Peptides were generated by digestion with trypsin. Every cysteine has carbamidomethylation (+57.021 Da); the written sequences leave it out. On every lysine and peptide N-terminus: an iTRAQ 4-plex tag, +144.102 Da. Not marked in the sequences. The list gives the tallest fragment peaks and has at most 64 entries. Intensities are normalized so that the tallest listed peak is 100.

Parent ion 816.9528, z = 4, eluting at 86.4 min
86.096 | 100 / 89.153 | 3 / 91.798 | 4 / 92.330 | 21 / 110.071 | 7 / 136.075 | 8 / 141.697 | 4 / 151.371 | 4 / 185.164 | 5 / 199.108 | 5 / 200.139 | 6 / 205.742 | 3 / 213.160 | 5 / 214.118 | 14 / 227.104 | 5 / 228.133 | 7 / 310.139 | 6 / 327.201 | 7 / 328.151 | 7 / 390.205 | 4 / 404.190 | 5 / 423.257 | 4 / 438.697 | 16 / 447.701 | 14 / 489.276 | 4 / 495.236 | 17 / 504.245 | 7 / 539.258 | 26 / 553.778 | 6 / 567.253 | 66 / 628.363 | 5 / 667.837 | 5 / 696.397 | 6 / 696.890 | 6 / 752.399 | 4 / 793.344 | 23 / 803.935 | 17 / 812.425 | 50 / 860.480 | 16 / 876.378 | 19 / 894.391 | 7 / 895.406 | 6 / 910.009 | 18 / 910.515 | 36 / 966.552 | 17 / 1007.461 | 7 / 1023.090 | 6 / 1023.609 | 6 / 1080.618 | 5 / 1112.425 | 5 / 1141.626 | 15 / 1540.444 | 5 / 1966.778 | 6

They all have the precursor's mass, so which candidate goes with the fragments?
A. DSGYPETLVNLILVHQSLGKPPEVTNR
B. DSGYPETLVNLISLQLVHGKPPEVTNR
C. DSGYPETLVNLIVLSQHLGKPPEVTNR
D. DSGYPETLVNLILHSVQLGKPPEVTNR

Chosen: C (DSGYPETLVNLIVLSQHLGKPPEVTNR).

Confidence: almost certain, 99%
Ion assignments: 86.10 is L/I immonium, 110.07 is H immonium, 136.08 is Y immonium, 185.16 is internal LV-CO, 200.14 is internal NL-CO, 213.16 is internal LV, 214.12 is internal VN, 228.13 is internal NL, 310.14 is internal PET-H2O, 327.20 is internal LVN, 328.15 is internal PET, 390.21 is y3, 404.19 is b3, 489.28 is y4, 539.26 is a4, 567.25 is b4, 696.40 is y11²⁺, 793.34 is b6, 803.94 is y13²⁺, 812.43 is y7, 860.48 is y14²⁺, 876.38 is b7-H2O, 894.39 is b7, 910.01 is y15²⁺, 910.52 is y15²⁺ isotope, 966.55 is y16²⁺, 1007.46 is b8, 1023.09 is y17²⁺, 1141.63 is y9